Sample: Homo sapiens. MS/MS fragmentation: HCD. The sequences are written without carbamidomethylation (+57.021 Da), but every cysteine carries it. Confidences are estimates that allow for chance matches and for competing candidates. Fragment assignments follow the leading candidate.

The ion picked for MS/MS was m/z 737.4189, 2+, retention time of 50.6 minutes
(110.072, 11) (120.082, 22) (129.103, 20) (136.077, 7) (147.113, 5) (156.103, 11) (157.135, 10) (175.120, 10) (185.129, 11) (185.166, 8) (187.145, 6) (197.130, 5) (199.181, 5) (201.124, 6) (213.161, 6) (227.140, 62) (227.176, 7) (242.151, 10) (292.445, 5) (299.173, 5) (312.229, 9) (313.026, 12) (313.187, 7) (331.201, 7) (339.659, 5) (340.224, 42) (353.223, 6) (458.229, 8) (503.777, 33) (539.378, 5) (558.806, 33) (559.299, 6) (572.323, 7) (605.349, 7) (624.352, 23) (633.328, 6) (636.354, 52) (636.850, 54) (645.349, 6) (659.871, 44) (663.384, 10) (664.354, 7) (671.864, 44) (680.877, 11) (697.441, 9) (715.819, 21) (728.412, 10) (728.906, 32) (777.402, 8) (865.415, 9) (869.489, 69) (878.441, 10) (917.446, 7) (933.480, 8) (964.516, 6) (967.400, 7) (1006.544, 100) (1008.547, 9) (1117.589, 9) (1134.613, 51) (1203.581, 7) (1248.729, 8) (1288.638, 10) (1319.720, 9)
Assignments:
ion	m/z
y(3) +QAL	331.201
y(6) +RPL	697.441
y(8) +GD	869.489
y(9) +H	1006.544
y(9)^2	503.777
y(10) +Q	1134.613
y(11)^2 +L	624.352
y(12)^2 +A	659.871
b(1) +(ac)-I	156.103
b(2) +A	227.140
b(3) +L	340.224
b(5) +QH	605.349
b(7) +GD	777.402
b(10)^2 +RPL	572.323
b(11)^2 +Q	636.354
b(12)^2 +A	671.864
y(2)-H2O	185.129
y(3)-H2O	313.187
y(10)-NH3	1117.589
y(10)-H2O^2	558.806
y(10)-NH3^2	559.299
b(6)-NH3	645.349
a(3)	312.229
parent-H2O^2	728.412
parent-NH3^2	728.906
LQ internal	242.151
imm. H	110.072
b(11)^2 iso1	636.850
Proposed peptides:
* (ac)-IALQHGDRPLQAL (0.99)
Modifications: acetylation on the N-terminus; Monoisotopic mass: 1472.8100 Da; Mass error: +9.0 ppm; Intensity explained: 71%; Backbone bonds with an ion: 9 of 12; Protein match: 43 kDa receptor-associated protein of the synapse (RAPSN, Q13702); Protein's organism: Homo sapiens; Stretches of unproven order: G6-D7, R8-L10